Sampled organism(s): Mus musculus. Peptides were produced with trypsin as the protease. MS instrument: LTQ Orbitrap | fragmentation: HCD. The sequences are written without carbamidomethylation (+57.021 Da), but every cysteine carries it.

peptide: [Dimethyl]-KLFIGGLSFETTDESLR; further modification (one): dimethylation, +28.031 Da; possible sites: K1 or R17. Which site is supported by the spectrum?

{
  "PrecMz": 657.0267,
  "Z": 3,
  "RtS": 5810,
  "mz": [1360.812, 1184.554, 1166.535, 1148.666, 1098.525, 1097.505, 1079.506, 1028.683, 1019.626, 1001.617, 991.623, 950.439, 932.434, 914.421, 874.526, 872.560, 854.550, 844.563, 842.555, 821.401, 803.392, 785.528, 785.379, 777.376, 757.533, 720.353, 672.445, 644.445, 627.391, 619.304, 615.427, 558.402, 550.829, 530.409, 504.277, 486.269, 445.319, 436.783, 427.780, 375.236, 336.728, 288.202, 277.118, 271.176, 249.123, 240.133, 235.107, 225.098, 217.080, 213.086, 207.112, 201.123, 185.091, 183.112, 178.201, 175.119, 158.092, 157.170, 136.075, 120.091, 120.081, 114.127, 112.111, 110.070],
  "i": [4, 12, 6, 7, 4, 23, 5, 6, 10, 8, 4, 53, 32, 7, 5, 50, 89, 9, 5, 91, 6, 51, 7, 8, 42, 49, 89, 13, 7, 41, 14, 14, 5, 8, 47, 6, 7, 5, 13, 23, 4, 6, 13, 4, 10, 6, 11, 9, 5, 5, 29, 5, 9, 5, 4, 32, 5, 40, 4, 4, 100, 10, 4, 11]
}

[Dimethyl]-K[Dimethyl]LFIGGLSFETTDESLR, modified at K1. The modification must be on K1, not on R17, to fit b6 at 672.445, y7 at 821.401 and y8 at 950.439.

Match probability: 0.90
Ion assignments: 120.081 -> imm F, 157.170 -> a1, 158.092 -> y1-NH3, 175.119 -> y1, 183.112 -> LS-H2O internal, 201.123 -> LS internal, 207.112 -> SF-CO internal, 217.080 -> TD internal, 235.107 -> SF internal, 249.123 -> FE-CO internal, 271.176 -> y2-NH3, 277.118 -> FE internal, 288.202 -> y2, 336.728 -> b6++, 375.236 -> y3, 427.780 -> b8-H2O++, 436.783 -> b8++, 445.319 -> b3, 486.269 -> y4-H2O, 504.277 -> y4, 530.409 -> a4, 558.402 -> b4, 615.427 -> b5, 619.304 -> y5, 672.445 -> b6, 720.353 -> y6, 757.533 -> a7, 785.528 -> b7, 803.392 -> y7-H2O, 821.401 -> y7, 844.563 -> a8, 854.550 -> b8-H2O, 872.560 -> b8, 932.434 -> y8-H2O, 950.439 -> y8, 1001.617 -> b9-H2O, 1019.626 -> b9, 1079.506 -> y9-H2O, 1097.505 -> y9, 1148.666 -> b10, 1166.535 -> y10-H2O, 1184.554 -> y10